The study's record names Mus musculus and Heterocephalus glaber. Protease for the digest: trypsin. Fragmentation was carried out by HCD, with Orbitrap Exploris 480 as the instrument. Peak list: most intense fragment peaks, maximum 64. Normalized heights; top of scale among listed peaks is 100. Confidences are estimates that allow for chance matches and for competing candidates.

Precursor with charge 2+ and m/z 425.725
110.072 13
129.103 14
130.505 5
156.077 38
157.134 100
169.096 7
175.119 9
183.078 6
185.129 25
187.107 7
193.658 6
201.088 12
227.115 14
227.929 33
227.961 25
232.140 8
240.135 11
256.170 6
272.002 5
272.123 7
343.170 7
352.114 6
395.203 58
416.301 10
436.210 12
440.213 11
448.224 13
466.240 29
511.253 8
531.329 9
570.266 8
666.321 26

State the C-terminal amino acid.
H, that is, histidine.

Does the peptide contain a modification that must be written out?
No.

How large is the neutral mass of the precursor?
The calculation (m/z − 1.00728) × 2 returns 849.435 Da.

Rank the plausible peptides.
{"AIAEAPAAH": "99%"}

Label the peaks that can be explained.
- immonium H, 110.072
- y1, 156.077
- a2, 157.134
- AP internal, 169.096
- AE-H2O internal, 183.078
- b2, 185.129
- AE internal, 201.088
- y2, 227.115
- APA internal, 240.135
- b3, 256.170
- AEA internal, 272.123
- y4, 395.203
- y5, 466.240
- y7, 666.321